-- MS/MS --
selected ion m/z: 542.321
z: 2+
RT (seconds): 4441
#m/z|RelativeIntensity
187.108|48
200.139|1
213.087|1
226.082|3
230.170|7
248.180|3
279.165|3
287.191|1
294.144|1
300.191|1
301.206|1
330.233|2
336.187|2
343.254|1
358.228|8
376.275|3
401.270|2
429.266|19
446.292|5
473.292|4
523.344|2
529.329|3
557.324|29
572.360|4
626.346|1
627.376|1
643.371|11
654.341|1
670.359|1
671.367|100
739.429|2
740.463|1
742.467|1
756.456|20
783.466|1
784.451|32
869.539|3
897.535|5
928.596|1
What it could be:
* [TMT6plex]-GAAQNIIPA [confident]
Modifications: a TMT 6/10/11-plex tag on the N-terminus
Chemical formula: C45[13C]4H83N12[15N]O14
Intensity explained: 87%
Backbone bonds with an ion: 7 of 8
Precursor neutral mass: 1082.627 Da
Specificity: one end was not made by the enzyme
Fragment assignments: y2 187.108; cleaved tag 230.170; b1 287.191; y3 300.191; a2 330.233; b2 358.228; a3 401.270; b3 429.266; a4 529.329; b4 557.324; a5 643.371; b5-NH3 654.341; b5 671.367; a6 756.456; b6 784.451; a7 869.539; b7 897.535

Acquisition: Species of origin: Mus musculus. Jejunal tissue lysed by bead-beating, trypsin digested, TMT 6-plex labelled, C18 nanoLC 120 min gradient, Orbitrap Fusion Lumos with MS2 and MS3 (SPS) acquisition. Sample details: material: jejunal tissue. For digestion, trypsin was used. Measured on Orbitrap Fusion Lumos (HCD).